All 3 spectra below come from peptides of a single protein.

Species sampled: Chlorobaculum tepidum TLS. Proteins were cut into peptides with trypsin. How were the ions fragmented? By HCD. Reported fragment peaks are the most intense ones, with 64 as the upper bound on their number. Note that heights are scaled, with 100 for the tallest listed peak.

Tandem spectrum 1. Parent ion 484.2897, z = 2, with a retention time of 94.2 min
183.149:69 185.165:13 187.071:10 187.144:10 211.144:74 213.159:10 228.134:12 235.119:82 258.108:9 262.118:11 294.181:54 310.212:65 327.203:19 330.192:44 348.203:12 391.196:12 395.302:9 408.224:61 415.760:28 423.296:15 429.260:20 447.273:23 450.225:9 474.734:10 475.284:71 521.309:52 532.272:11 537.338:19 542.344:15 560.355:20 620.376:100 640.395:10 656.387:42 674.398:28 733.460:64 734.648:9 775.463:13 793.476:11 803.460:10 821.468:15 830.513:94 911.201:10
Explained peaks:
- 294.181: y2
- 408.224: y3
- 521.309: y4
- 620.376: y5
- 733.460: y6
- 830.513: y7
- 415.760: y7^2
- 235.119: b2
- 348.203: b3
- 447.273: b4
- 560.355: b5
- 674.398: b6
- 821.468: b7
- 391.196: y3-NH3
- 330.192: b3-H2O
- 429.260: b4-H2O
- 542.344: b5-H2O
- 656.387: b6-H2O
- 803.460: b7-H2O
- 793.476: a7
- 475.284: precursor-H2O^2
- 183.149: int(PI-CO)
- 185.165: int(IV-CO)
- 211.144: int(PI)
- 213.159: int(IV)
- 228.134: int(IN)
- 262.118: int(NF)
- 310.212: int(PIV)
- 327.203: int(VIN)
- 423.296: int(PIVI)
- 537.338: int(PIVIN)
Top candidate: HPIVINFK (99%)

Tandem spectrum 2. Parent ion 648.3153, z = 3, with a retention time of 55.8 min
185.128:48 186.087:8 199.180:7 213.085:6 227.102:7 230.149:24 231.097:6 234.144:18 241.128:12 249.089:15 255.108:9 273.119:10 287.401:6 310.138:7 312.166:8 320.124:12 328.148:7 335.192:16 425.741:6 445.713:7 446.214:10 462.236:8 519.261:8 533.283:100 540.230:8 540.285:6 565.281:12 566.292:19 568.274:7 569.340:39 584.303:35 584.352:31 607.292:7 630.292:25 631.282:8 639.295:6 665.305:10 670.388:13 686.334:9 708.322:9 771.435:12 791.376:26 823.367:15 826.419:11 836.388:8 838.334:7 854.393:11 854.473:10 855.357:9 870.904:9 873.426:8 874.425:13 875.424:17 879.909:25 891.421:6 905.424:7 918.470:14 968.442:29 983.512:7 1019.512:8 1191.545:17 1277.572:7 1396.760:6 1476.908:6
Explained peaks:
- 234.144: y2
- 335.192: y3
- 565.281: y5
- 791.376: y7
- 905.424: y8
- 1191.545: y11
- 708.322: y13^2
- 823.367: y15^2
- 879.909: y16^2
- 185.128: b2
- 870.904: y16-H2O^2
- 568.274: b11-NH3^2
- 310.138: int(PET-H2O)
- 328.148: int(PET)
- 686.334: int(PETETK)
Top candidate: AILTESHGTQNPETETKS (99%)
Apparently also in the isolation window: M(+15.99)TEM(+15.99)TTPLSPR (2+, m/z 648.30): b2 249.089, y5 569.340, y6 670.388, y7 771.435, y8 918.470

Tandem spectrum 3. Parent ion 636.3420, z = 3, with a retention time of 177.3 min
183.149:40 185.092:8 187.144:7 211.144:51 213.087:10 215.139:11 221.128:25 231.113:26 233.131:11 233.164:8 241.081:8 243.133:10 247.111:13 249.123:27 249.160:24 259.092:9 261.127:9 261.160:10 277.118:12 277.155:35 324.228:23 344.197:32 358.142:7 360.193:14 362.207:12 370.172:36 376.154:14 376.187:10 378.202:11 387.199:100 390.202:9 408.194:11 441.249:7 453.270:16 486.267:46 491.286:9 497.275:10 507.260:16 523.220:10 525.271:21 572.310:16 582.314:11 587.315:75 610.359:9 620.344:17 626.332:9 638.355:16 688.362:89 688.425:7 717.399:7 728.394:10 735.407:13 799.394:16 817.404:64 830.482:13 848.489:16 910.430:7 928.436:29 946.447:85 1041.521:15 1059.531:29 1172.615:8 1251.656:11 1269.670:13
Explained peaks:
- 387.199: y3
- 486.267: y4
- 587.315: y5
- 688.362: y6
- 817.404: y7
- 946.447: y8
- 1059.531: y9
- 1172.615: y10
- 1269.670: y11
- 249.123: b2
- 362.207: b3
- 525.271: b4
- 638.355: b5
- 735.407: b6
- 848.489: b7
- 370.172: y3-NH3
- 799.394: y7-H2O
- 928.436: y8-H2O
- 1041.521: y9-H2O
- 1251.656: y11-H2O
- 626.332: y11-H2O^2
- 231.113: b2-H2O
- 344.197: b3-H2O
- 507.260: b4-H2O
- 620.344: b5-H2O
- 717.399: b6-H2O
- 830.482: b7-H2O
- 221.128: a2
- 497.275: a4
- 610.359: a5
- 183.149: int(LP-CO)
- 185.092: int(PD-CO)
- 187.144: int(TI-CO)
- 211.144: int(LP)
- 213.087: int(PD)
- 215.139: int(TI)
- 241.081: int(EE-H2O)
- 243.133: int(IE)
- 249.160: int(IY-CO)
- 259.092: int(EE)
- 277.155: int(IY)
- 324.228: int(LPL)
- 360.193: int(TIY-H2O)
- 378.202: int(TIY)
- 453.270: int(PLIE)
- 491.286: int(TIYL)
- 582.314: int(PLIEE)
Top candidate: FTIYLPLIEETTVPDR (99%)

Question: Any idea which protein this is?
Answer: histidine kinase (CT0531, Q8KF01).

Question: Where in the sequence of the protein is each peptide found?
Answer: HPIVINFK (215-222), FTIYLPLIEETTVPDR (548-563), AILTESHGTQNPETETKS (693-710).

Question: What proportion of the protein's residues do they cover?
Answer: 6% (42 of 710 residues).